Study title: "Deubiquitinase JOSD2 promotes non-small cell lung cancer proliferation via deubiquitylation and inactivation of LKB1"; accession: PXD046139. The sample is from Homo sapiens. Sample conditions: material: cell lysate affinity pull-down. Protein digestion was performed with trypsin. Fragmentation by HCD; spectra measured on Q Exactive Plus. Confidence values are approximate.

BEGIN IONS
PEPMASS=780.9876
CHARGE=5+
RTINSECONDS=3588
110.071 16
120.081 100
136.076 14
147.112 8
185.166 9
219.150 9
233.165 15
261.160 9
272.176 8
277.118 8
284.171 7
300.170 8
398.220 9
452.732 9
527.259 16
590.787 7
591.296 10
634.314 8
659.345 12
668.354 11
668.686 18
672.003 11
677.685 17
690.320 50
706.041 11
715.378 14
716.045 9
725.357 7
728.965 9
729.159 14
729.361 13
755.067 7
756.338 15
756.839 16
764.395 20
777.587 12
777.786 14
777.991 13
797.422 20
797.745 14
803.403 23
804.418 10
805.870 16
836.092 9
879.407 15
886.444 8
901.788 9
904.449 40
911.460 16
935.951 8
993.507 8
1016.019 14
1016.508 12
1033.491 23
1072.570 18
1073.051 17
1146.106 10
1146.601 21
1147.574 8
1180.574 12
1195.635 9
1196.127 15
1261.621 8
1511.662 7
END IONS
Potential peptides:
#1 FLHENQLTHTDLKPENILFVN[Deamidated]SEFETLYNEHK [85%]
#2 anything else [15%]
Modified residues: deamidation on N21
Molecular formula: C177H262N44O56
Mass error: +0.3 ppm
Explained intensity: 70%
Bond coverage: 15 of 31
Species: Homo sapiens
Identified fragments:
| m/z | ion |
|---|---|
| 120.081 | imm(F) |
| 690.320 | y5+ |
| 904.449 | y7+ |
| 1033.491 | y8+ |
| 803.403 | y6+ |
| 1146.601 | b19++ isotope |
| 797.422 | b20+++ |
| 764.395 | b19+++ |
| 1072.570 | b18++ |
| 677.685 | b17+++ |
| 805.870 | y13++ |
| 756.839 | y12++ isotope |
| 527.259 | b4+ |
| 110.071 | imm(H) |
| 756.338 | y12++ |
| 233.165 | a2+ |
| 879.407 | y14++ |
| 1196.127 | b20++ isotope |
| 715.378 | b18+++ |
| 777.786 | p-NH3^5 isotope |
| 1016.019 | b17++ |
| 136.076 | imm(Y) |
| 777.991 | p-NH3^5 2nd isotope |
| 777.587 | p-NH3^5 |
| 1180.574 | y9+ |
| 1146.106 | b19++ |
| 398.220 | b3+ |
| 261.160 | b2+ |
| 1195.635 | b20++ |
| 452.732 | y7++ |
| 935.951 | y15++ |
| 886.444 | y7-H2O+ |
| 277.118 | int EF |
| 147.112 | y1+ |
| 725.357 | b12++ |
| 590.787 | y9++ |
| 1511.662 | y12+ |
| 284.171 | y2+ |